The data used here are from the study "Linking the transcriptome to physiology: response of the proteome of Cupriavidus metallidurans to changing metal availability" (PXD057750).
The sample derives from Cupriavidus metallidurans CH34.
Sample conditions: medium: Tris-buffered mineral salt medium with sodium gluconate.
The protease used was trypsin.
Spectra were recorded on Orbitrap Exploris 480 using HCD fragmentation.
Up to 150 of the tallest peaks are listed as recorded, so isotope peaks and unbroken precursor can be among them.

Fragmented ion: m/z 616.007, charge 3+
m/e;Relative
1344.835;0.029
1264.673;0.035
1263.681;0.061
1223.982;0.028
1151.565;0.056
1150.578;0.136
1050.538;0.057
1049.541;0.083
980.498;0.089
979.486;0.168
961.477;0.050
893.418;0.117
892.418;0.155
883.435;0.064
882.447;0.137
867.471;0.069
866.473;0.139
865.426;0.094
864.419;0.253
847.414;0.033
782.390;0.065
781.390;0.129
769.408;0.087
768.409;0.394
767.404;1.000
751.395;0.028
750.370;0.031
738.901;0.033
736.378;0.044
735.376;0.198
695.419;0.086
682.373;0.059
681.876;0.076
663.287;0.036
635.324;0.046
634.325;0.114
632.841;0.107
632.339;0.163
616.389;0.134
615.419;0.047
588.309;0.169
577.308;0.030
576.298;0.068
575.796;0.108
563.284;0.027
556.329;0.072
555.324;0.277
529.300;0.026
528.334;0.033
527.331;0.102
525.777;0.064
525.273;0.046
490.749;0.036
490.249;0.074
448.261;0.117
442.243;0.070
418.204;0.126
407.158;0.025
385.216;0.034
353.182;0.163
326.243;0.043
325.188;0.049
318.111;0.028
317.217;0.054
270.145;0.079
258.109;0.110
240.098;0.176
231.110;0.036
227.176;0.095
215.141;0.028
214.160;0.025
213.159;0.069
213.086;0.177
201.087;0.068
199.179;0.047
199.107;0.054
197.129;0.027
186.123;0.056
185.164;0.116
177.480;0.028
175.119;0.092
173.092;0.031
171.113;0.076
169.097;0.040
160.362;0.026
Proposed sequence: EQLLVLTK[+57.0215]EFGLGGER (confidence 0.90)
Modified residues: carbamidomethylation on K8 | Matched intensity: 31% | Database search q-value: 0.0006 | Protein: Acetylornithine aminotransferase (argD, Q1LJE1) | Location: 312-327 | Taxon: Cupriavidus metallidurans | Neutral mass: 1844.999 Da
Assignments:
* 175.119 = y1
* 240.098 = b2-H2O
* 258.109 = b2
* 326.243 = internal LLV
* 353.182 = b3-H2O
* 418.204 = y4
* 525.273 = y9++
* 529.300 = internal LTK[+57.0215]E
* 563.284 = internal TK[+57.0215]EF
* 575.796 = y10++
* 576.298 = y10++ M+1
* 588.309 = y6
* 632.339 = y11++
* 632.841 = y11++ M+1
* 681.876 = y12++
* 682.373 = y12++ M+1
* 735.376 = y7
* 736.378 = y7 M+1
* 864.419 = y8
* 865.426 = y8 M+1
* 1049.541 = y9
* 1050.538 = y9 M+1
* 1150.578 = y10
* 1263.681 = y11